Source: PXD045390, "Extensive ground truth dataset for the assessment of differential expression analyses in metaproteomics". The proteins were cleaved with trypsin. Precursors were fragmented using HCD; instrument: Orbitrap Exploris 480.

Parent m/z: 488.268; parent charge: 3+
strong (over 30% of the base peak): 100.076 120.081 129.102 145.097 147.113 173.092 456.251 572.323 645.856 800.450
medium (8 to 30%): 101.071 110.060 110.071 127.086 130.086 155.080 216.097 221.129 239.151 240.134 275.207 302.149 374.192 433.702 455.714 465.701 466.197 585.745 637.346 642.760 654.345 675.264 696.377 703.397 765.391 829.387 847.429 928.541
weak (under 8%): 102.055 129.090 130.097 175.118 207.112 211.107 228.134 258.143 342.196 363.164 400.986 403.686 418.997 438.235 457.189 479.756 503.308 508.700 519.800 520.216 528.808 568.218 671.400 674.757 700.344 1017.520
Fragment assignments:
* 147.113 = y1
* 275.207 = y2
* 703.397 = y6
* 800.450 = y7
* 928.541 = y8
* 528.808 = y9^2+
* 572.323 = y10^2+
* 645.856 = y11^2+
* 696.377 = y12^2+
* 173.092 = b2
* 129.102 = y1-H2O
* 130.086 = y1-NH3
* 519.800 = y9-H2O^2+
* 637.346 = y11-NH3^2+
* 155.080 = b2-H2O
* 302.149 = b3-H2O
* 145.097 = a2
* 216.097 = SQ internal
* 240.134 = EK-H2O internal
* 258.143 = EK internal
* 363.164 = FSQ internal
* 654.345 = PAEVEK internal
* 101.071 = Q immonium
* 102.055 = E immonium
* 120.081 = F immonium
Potential peptides:
1. ATFSQKPAEVEKK (0.99)
Monoisotopic mass: 1461.7827 Da
Share of listed intensity explained: 62%
Bond coverage: 9 of 12
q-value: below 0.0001
Precursor neutral mass: 1461.782 Da
Residues the ladder does not order: A8-E11